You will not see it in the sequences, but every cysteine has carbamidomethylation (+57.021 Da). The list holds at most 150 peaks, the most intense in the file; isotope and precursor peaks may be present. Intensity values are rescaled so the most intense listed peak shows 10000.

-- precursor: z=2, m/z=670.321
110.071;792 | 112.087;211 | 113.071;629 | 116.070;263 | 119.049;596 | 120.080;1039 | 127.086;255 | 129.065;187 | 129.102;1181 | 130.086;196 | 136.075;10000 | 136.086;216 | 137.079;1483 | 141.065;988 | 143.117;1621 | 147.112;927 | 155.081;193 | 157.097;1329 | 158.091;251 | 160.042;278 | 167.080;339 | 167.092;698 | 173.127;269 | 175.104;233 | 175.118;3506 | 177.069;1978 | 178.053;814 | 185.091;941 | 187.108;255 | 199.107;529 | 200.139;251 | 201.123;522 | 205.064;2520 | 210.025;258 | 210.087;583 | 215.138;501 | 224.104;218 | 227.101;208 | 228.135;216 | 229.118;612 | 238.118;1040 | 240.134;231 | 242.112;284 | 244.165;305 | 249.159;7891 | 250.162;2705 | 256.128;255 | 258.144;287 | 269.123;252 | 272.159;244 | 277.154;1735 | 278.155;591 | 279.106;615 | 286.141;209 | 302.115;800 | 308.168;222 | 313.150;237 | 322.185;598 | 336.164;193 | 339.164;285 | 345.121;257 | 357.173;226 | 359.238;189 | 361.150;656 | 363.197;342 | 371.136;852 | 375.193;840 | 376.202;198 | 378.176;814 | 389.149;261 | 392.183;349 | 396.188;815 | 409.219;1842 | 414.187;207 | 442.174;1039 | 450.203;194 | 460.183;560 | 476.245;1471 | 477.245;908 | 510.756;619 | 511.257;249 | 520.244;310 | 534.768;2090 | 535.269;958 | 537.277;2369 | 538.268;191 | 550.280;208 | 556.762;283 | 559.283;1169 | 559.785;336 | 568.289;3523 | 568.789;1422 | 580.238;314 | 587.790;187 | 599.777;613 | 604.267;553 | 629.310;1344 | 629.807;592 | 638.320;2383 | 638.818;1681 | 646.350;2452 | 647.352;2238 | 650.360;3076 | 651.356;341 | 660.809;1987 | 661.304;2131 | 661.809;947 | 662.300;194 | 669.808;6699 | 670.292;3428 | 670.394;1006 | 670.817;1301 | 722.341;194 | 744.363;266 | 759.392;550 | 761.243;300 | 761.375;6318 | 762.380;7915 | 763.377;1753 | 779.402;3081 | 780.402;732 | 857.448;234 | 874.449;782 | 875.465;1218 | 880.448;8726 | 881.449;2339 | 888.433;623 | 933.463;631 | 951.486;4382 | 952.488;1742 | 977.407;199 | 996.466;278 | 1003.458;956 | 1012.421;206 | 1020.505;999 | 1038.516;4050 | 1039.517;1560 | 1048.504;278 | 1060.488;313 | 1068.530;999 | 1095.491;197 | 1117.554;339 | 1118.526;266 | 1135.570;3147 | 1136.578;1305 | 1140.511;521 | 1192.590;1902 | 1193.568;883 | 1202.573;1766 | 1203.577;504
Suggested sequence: M(+15.99)GPSATEIQSFR, 99%
Modifications: oxidation on M1 | Formula: C56H90N16O20S | Theoretical neutral mass: 1338.6238 Da | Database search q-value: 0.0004 | Protein match: Myosin-I heavy chain (myoI, Q9U1M8) | Protein positions: 2040-2051 | Organism: Dictyostelium discoideum | Neutral mass: 1338.627 Da
Peak annotations: 880.448 y7, 762.380 y6-NH3, 951.486 y8, 1038.516 y9, 568.289 y10^2+, 175.118 y1, 1135.570 y10, 779.402 y6, 650.360 y5, 205.064 b2, 638.320 precursor-CH4SO^2+, 537.277 y4, 881.449 y7 isotope, 177.069 a2, 1192.590 y11, 409.219 y3, 763.377 y6-NH3 isotope, 952.488 y8 isotope, 638.818 precursor-CH4SO^2+ isotope, 1039.517 y9 isotope, 476.245 y8^2+, 568.789 y10^2+ isotope, 157.097 internal PS-CO, 1136.578 y10 isotope, 559.283 y10-H2O^2+, 238.118 b3-CH4SO, 120.080 imm(F), 442.174 b5-H2O, 1020.505 y9-H2O, 141.065 b2-CH4SO, 185.091 internal PS, 371.136 b4-H2O, 396.188 b5-CH4SO, 302.115 b3, 780.402 y6 isotope, 361.150 a4, 510.756 y9-H2O^2+, 322.185 y2, 460.183 b5, 167.080 internal PS-H2O, 1117.554 y10-H2O, 559.785 y10-H2O^2+ isotope, 242.112 internal GPS, 389.149 b4, 127.086 internal GP-CO, 256.128 internal PSA, 158.091 y1-NH3, 511.257 y9-H2O^2+ isotope, 313.150 internal GPSA, 357.173 internal PSAT, 224.104 internal GPS-H2O, 112.087 imm(R-NH3), 155.081 internal GP, 587.790 y11-H2O^2+

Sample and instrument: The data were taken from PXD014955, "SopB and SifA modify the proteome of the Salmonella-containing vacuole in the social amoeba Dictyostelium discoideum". Organisms in this study: Dictyostelium discoideum and Salmonella enterica subsp. enterica serovar Typhimurium str. 14028S. Conditions of this sample: fraction: gel slice 3. Proteins were subjected to digestion with trypsin. How were the spectra acquired? On Q Exactive, using HCD.